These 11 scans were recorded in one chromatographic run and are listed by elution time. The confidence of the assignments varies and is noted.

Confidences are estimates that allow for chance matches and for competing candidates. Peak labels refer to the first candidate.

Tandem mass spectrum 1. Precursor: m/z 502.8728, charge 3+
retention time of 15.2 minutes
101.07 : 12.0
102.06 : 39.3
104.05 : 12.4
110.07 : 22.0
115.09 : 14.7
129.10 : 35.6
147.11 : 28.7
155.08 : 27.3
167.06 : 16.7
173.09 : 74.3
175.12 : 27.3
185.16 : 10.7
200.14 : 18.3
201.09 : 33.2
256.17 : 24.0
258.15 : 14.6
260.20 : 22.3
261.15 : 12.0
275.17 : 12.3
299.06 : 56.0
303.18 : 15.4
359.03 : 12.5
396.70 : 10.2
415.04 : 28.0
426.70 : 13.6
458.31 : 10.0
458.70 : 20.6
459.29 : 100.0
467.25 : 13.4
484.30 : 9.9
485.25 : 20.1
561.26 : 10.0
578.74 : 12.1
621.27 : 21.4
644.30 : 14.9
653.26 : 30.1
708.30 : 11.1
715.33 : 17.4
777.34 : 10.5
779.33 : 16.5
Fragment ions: 175.12 = y1 +R, 303.18 = y2 +Q, 561.26 = y4 +EE, 708.30 = y5 +M(ox), 779.33 = y6 +A, 458.70 = y7(2+) +H, 653.26 = y10(2+) +MEE, 201.09 = b2 +AE, 644.30 = y5-CH4SO, 715.33 = y6-CH4SO, 426.70 = y7-CH4SO(2+), 578.74 = y9-H2O(2+), 621.27 = y10-CH4SO(2+), 173.09 = a2, 101.07 = Q immonium, 102.06 = E immonium, 104.05 = M immonium, 110.07 = H immonium
Peptide call: AEMEEHAM(ox)EEQR with an M+1 precursor
Confidence: 0.99
Backbone bonds with an ion: 7 of 11 | Protein match: ABC-type xenobiotic transporter (AXG93_2550s1470, A0A176VLG8) | Species: Marchantia polymorpha | Precursor neutral mass: 1505.597 Da (M+1 peak) | Order taken from the database: A1-E2, M3-E5

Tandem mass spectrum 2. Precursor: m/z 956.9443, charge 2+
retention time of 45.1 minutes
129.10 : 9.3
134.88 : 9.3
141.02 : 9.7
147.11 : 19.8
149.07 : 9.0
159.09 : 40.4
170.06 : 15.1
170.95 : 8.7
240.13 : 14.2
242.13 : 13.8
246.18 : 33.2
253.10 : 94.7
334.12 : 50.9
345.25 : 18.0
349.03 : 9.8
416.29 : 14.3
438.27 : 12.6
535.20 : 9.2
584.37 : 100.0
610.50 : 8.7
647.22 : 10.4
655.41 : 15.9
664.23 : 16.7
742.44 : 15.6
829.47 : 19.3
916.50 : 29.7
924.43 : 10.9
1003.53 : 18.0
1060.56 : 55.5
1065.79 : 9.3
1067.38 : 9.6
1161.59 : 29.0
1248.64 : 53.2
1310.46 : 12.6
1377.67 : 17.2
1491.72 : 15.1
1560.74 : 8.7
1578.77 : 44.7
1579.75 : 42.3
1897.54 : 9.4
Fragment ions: 147.11 = y1 +K, 246.18 = y2 +V, 345.25 = y3 +V, 416.29 = y4 +A, 584.37 = y6 +PA, 655.41 = y7 +A, 742.44 = y8 +S, 829.47 = y9 +S, 916.50 = y10 +S, 1003.53 = y11 +S, 1060.56 = y12 +G, 1161.59 = y13 +T, 1248.64 = y14 +S, 1377.67 = y15 +E, 1491.72 = y16 +N, 1578.77 = y17 +S, 334.12 = b2 +WM(ox), 535.20 = b4 +SN, 664.23 = b5 +E, 129.10 = y1-H2O, 1560.74 = y17-H2O, 647.22 = b5-NH3, 1310.46 = b13-H2O, 240.13 = int APA, 438.27 = int PAAVV, 159.09 = W immonium
Peptide call: WM(ox)SNESTGSSSSAPAAVVK with an M+1 precursor
Confidence: 0.90
Other contenders: W(ox)MSNESTGSSSSAPAAVVK with an M+1 precursor (0.05)
Backbone bonds with an ion: 16 of 18 | Protein match: CUE domain-containing protein (AXG93_1420s1070, A0A176VWQ8) | Species: Marchantia polymorpha | Precursor neutral mass: 1911.874 Da (M+1 peak) | Order taken from the database: W1-M2, P14-A15

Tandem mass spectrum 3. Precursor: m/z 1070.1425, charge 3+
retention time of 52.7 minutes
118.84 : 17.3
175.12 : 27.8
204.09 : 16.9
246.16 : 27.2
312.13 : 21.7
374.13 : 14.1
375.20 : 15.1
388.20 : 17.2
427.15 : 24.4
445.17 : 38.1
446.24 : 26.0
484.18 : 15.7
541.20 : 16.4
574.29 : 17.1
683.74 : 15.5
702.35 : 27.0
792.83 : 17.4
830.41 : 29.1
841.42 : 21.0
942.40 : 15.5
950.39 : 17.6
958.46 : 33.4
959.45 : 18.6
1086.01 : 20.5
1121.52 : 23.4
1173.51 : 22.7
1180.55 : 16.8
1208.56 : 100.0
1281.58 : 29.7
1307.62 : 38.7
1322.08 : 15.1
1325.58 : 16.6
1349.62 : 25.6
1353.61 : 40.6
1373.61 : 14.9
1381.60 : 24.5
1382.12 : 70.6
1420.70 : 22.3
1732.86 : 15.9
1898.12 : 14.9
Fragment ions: 175.12 = y1 +R, 246.16 = y2 +A, 375.20 = y3 +E, 446.24 = y4 +A, 574.29 = y5 +Q, 702.35 = y6 +Q, 830.41 = y7 +Q, 958.46 = y8 +Q, 1121.52 = y9 +Y, 1208.56 = y10 +S, 1307.62 = y11 +V, 1420.70 = y12 +L, 1732.86 = y15 +PSQ, 1086.01 = y19(2+), 1381.60 = y26(2+), 374.13 = b5, 445.17 = b6 +A, 950.39 = b21(2+), 1349.62 = y26-CH4SO(2+), 427.15 = b6-H2O, 484.18 = b7-H2O, 541.20 = b8-H2O
Peptide call: DSGGGAGGSSDTSPHGM(ox)PSQLVSYQQQQAEAR with an M+2 precursor
Confidence: 0.90
Other contenders: DSGGGAGGSSDTSPH(ox)GMPSQLVSYQQQQAEAR with an M+2 precursor (0.05)
Backbone bonds with an ion: 16 of 31 | Protein match: TCP domain-containing protein (Mp_7g09490, A0AAF6BXS8) | Species: Marchantia polymorpha | Precursor neutral mass: 3207.406 Da (M+2 peak) | Order taken from the database: D1-G5, G7-S13, P14-M17, P18-Q20

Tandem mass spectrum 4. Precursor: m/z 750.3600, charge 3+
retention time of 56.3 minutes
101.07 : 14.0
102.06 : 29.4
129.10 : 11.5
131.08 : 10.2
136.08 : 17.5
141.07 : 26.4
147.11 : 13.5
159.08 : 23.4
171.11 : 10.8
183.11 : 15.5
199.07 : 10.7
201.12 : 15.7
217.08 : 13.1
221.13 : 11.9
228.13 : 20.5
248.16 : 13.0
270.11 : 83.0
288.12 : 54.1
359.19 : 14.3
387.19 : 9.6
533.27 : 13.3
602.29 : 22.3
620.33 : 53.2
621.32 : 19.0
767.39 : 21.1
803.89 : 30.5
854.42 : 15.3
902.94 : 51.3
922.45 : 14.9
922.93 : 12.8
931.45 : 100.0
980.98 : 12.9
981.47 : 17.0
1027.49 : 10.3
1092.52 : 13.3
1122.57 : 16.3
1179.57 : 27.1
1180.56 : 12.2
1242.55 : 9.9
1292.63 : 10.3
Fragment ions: 147.11 = y1 +K, 248.16 = y2 +T, 620.33 = y6, 767.39 = y7 +F, 1092.52 = y10 +TSH, 1179.57 = y11 +S, 803.89 = y15(2+), 854.42 = y16(2+) +T, 902.94 = y17(2+) +P, 931.45 = y18(2+) +G, 980.98 = y19(2+) +V, 159.08 = b2 +AS, 288.12 = b3 +E, 387.19 = b4 +V, 129.10 = y1-H2O, 922.45 = y18-H2O(2+), 922.93 = y18-NH3(2+), 141.07 = b2-H2O, 270.11 = b3-H2O, 131.08 = a2, 359.19 = a4, 183.11 = int LS-H2O, 199.07 = int SE-H2O, 201.12 = int LS, 217.08 = int SE, 101.07 = Q immonium, 102.06 = E immonium, 981.47 = y19(2+) 13C
Peptide call: ASEVGPTGEQLSTSHFPSSTTK with an M+1 precursor
Confidence: 0.99
Backbone bonds with an ion: 12 of 21 | Protein match: Beta-mannosidase (Mp_6g04460, A0AAF6BNG4) | Species: Marchantia polymorpha | Precursor neutral mass: 2248.058 Da (M+1 peak) | Order taken from the database: A1-S2, G8-L11, T13-H15, P17-T20

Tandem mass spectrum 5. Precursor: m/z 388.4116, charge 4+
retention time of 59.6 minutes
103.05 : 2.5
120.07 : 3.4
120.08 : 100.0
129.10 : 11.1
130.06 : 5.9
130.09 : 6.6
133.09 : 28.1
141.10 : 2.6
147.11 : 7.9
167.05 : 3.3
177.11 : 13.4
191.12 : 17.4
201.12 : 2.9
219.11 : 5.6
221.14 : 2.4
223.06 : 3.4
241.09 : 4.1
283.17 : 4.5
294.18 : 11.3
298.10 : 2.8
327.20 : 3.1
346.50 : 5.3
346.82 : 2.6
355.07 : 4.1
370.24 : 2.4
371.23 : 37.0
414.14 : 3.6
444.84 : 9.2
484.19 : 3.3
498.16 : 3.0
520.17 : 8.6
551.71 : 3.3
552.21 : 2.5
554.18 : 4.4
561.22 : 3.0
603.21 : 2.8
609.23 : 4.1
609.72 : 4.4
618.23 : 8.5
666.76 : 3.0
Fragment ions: 147.11 = y1 +K, 294.18 = y2 +F, 618.23 = y10(2+), 666.76 = y11(2+) +P, 219.11 = b2 +FA, 129.10 = y1-H2O, 130.09 = y1-NH3, 551.71 = y9-H2O(2+), 552.21 = y9-NH3(2+), 609.23 = y10-H2O(2+), 609.72 = y10-NH3(2+), 191.12 = a2, 120.08 = F immonium
Peptide call: FAPDANTQVC(cam)DFK and a calcium ion in place of two protons (+37.947 Da), position not fixed by the fragments
Confidence: 0.40
Precursor neutral mass: 1549.617 Da

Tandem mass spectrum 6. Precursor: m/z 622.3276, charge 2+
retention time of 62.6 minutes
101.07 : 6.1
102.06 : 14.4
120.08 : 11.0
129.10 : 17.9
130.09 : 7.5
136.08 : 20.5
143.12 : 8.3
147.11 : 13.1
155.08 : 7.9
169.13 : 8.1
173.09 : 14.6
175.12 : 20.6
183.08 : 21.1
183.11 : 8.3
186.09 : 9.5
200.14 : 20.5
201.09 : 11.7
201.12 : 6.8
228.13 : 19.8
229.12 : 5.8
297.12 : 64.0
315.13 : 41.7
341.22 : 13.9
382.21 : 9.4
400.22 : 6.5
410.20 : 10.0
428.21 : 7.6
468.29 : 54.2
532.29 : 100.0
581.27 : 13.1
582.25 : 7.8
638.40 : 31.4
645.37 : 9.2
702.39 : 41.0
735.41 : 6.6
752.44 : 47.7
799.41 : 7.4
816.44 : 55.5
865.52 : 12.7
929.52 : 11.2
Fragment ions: 175.12 = y1 +R, 532.29 = y4 +PLM(ox), 645.37 = y5 +L, 702.39 = y6 +G, 816.44 = y7 +N, 929.52 = y8 +L, 201.09 = b2 +EA, 315.13 = b3 +N, 428.21 = b4 +L, 468.29 = y4-CH4SO, 638.40 = y6-CH4SO, 752.44 = y7-CH4SO, 799.41 = y7-NH3, 865.52 = y8-CH4SO, 183.08 = b2-H2O, 297.12 = b3-H2O, 410.20 = b4-H2O, 581.27 = b6-H2O, 582.25 = b6-NH3, 102.06 = a1, 173.09 = a2, 400.22 = a4, 186.09 = int AN, 200.14 = int NL-CO, 228.13 = int NL, 382.21 = int NGLP
Peptide call: EANLNGLPLM(ox)R
Confidence: 0.95
Precursor mass error: +1.3 ppm | Backbone bonds with an ion: 7 of 10 | Protein match: Probable glucan 1,3-alpha-glucosidase (AXG93_2139s1020, A0A176WKH6) | Species: Marchantia polymorpha | Precursor neutral mass: 1242.641 Da | Order taken from the database: E1-A2, P8-M10

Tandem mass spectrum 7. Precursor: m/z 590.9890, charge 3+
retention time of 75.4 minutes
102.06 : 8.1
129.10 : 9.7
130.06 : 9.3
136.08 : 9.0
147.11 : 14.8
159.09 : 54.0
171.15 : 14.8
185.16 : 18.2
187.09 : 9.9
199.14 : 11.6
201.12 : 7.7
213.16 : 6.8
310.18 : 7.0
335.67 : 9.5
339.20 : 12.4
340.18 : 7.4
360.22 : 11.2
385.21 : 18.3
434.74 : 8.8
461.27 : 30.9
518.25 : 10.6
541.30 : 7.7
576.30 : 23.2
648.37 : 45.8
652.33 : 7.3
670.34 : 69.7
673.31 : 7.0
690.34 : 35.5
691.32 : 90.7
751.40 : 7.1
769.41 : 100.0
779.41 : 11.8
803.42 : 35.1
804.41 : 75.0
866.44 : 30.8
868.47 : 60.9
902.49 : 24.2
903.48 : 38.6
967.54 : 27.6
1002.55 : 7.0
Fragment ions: 147.11 = y1 +K, 360.22 = y4 +GGV, 461.27 = y5 +T, 576.30 = y6 +D, 691.32 = y7 +N(deam), 804.41 = y8 +I, 903.48 = y9 +V, 1002.55 = y10 +V, 541.30 = b5, 670.34 = b6 +E, 335.67 = b6(2+), 769.41 = b7 +V, 385.21 = b7(2+), 868.47 = b8 +V, 434.74 = b8(2+), 967.54 = b9 +V, 129.10 = y1-H2O, 673.31 = y7-H2O, 652.33 = b6-H2O, 751.40 = b7-H2O, 171.15 = int VV-CO, 185.16 = int VI-CO, 199.14 = int VV, 213.16 = int VI, 102.06 = E immonium
Peptide call: KDSPLEVVVIN(deam)DTGGVK
Confidence: 0.90
Precursor mass error: +2.3 ppm | Backbone bonds with an ion: 10 of 16 | Protein match: Glyceraldehyde-3-phosphate dehydrogenase (AXG93_4577s1050, A0A176W4W7) | Species: Marchantia polymorpha | Precursor neutral mass: 1769.945 Da | Order taken from the database: K1-L5, G14-V16

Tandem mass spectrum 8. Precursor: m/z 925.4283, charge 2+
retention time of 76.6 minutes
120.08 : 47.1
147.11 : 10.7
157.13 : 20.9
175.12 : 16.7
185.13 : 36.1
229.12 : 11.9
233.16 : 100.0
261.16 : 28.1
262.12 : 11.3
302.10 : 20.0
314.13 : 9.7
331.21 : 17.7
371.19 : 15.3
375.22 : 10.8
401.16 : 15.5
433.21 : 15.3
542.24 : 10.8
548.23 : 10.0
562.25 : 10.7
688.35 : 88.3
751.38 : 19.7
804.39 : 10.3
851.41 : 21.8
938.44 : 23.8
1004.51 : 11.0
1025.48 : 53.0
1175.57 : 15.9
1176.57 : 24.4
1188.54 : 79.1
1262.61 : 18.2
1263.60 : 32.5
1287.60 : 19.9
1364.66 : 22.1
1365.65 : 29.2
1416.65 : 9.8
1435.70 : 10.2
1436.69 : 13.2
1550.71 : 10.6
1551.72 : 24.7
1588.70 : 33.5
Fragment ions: 147.11 = y1 +K, 375.22 = y3 +VE, 688.35 = y6 +PTD, 851.41 = y7 +Y, 938.44 = y8 +S, 1025.48 = y9 +S, 1188.54 = y10 +Y, 1287.60 = y11 +V, 1416.65 = y12 +E, 1588.70 = y14 +GD, 261.16 = b2 +FI, 433.21 = b4 +GD, 562.25 = b5 +E, 233.16 = a2, 229.12 = int EV, 302.10 = int GDE, 314.13 = int PTD, 401.16 = int GDEV, 542.24 = int PTDVE, 120.08 = F immonium
Peptide call: FIGDEVYSSYPTDVEK with an M+1 precursor
Confidence: 0.99
Backbone bonds with an ion: 10 of 15 | Precursor neutral mass: 1848.842 Da (M+1 peak) | Order taken from the database: F1-I2, G3-D4, P11-D13, V14-E15

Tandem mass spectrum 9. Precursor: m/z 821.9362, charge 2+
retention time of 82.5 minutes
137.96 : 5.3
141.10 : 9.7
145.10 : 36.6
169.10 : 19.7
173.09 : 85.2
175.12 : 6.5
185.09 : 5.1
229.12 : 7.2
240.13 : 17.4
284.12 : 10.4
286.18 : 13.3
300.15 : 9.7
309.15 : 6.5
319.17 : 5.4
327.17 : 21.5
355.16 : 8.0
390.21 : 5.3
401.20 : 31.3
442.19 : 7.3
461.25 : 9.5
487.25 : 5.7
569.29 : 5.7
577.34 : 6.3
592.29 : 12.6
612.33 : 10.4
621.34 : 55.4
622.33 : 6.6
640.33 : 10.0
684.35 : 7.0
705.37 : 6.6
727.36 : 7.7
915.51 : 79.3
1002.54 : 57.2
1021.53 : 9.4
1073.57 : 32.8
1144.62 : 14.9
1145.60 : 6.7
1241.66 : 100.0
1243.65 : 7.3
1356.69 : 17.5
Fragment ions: 175.12 = y1 +R, 319.17 = y3 +GS, 390.21 = y4 +A, 461.25 = y5 +A, 592.29 = y6 +M, 705.37 = y7 +L, 915.51 = y9 +PL, 1002.54 = y10 +S, 1073.57 = y11 +A, 1144.62 = y12 +A, 1241.66 = y13 +P, 621.34 = y13(2+), 1356.69 = y14 +D, 173.09 = b2 +TA, 286.18 = b3 +L, 401.20 = b4 +D, 569.29 = b6 +PA, 640.33 = b7 +A, 727.36 = b8 +S, 612.33 = y13-H2O(2+), 145.10 = a2, 141.10 = int PA-CO, 169.10 = int PA, 185.09 = int SP, 229.12 = int LD, 240.13 = int PAA, 284.12 = int DPA, 300.15 = int ALD, 327.17 = int PAAS, 355.16 = int DPAA
Peptide call: TALDPAASPLLMAAGSR with an M+1 precursor
Confidence: 0.99
Backbone bonds with an ion: 13 of 16 | Precursor neutral mass: 1641.858 Da (M+1 peak) | Order taken from the database: T1-A2, P9-L10, G15-S16

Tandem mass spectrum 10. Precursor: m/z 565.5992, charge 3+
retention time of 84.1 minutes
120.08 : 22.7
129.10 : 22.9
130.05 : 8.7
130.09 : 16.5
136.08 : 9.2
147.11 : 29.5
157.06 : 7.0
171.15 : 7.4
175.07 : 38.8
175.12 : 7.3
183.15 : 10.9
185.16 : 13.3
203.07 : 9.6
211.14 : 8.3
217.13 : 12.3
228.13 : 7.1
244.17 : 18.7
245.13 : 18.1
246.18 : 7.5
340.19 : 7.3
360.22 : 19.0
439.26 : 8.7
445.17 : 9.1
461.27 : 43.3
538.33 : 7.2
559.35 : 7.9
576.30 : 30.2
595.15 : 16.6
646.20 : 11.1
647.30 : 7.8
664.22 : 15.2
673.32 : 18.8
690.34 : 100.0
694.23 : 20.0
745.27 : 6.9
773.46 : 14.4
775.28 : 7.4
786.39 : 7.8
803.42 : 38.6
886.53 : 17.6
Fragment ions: 147.11 = y1 +K, 246.18 = y2 +V, 360.22 = y4 +GG, 461.27 = y5 +T, 576.30 = y6 +D, 690.34 = y7 +N, 803.42 = y8 +I, 203.07 = b2 +DS, 595.15 = b5 +PLE(fe), 694.23 = b6 +V, 129.10 = y1-H2O, 130.09 = y1-NH3, 673.32 = y7-NH3, 786.39 = y8-NH3, 775.28 = b7-H2O, 175.07 = a2, 183.15 = int PL-CO, 211.14 = int PL, 228.13 = int IN
Peptide call: DSPLEVVVINDTGGVK, carrying an iron(III) ion in place of three protons (+52.911 Da) at an undetermined site
Confidence: 0.90
Protein match: Glyceraldehyde-3-phosphate dehydrogenase (AXG93_4577s1050, A0A176W4W7) | Species: Marchantia polymorpha | Precursor neutral mass: 1693.776 Da

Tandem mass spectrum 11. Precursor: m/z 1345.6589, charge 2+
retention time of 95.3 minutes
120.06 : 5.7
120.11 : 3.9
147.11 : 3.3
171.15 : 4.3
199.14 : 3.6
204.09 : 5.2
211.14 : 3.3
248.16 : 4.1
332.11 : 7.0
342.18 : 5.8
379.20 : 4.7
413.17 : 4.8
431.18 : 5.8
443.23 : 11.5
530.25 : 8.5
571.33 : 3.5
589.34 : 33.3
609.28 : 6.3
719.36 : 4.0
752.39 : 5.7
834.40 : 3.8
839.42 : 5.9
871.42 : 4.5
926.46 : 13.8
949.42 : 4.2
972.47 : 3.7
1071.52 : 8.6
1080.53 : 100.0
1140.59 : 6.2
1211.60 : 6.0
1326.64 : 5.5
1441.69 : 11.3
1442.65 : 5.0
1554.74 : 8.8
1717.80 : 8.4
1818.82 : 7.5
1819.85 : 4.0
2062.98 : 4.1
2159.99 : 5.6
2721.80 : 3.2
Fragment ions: 147.11 = y1 +K, 248.16 = y2 +T, 379.20 = y3 +M, 589.34 = y5 +PL, 752.39 = y6 +Y, 839.42 = y7 +S, 926.46 = y8 +S, 1140.59 = y10 +TL, 1326.64 = y12 +DA, 1441.69 = y13 +D, 1554.74 = y14 +I, 1717.80 = y15 +Y, 2062.98 = y18 +PFT, 1080.53 = y19(2+) +P, 199.14 = b2 +VV, 530.25 = b5 +DDT, 871.42 = b8 +PPF, 972.47 = b9 +T, 571.33 = y5-H2O, 1071.52 = y19-H2O(2+), 609.28 = b6-H2O, 171.15 = a2, 211.14 = int PL, 332.11 = int DDT, 342.18 = int PPF, 431.18 = int VDDT, 443.23 = int TPPF
Peptide call: VVDDTPPFTYIDDATLSSYPLMTK with an M+1 precursor
Confidence: 0.99
Backbone bonds with an ion: 16 of 23 | Precursor neutral mass: 2689.303 Da (M+1 peak) | Order taken from the database: D3-T5, P7-F8, D13-A14, T15-L16, P20-L21

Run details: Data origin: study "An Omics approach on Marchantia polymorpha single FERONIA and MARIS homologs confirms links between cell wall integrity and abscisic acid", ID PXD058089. The origin of the sample is Marchantia polymorpha. Experimental condition: run type: fraction series; material: thallus with rhizoids; pooled conditions: Tak-1, Tak-2, Mpfer-1, Mpmri-1; extract: strong cation exchange fractionation; fraction: SCX fraction 5. Proteolytic enzyme: trypsin. Recorded with HCD fragmentation (instrument: Q Exactive Plus).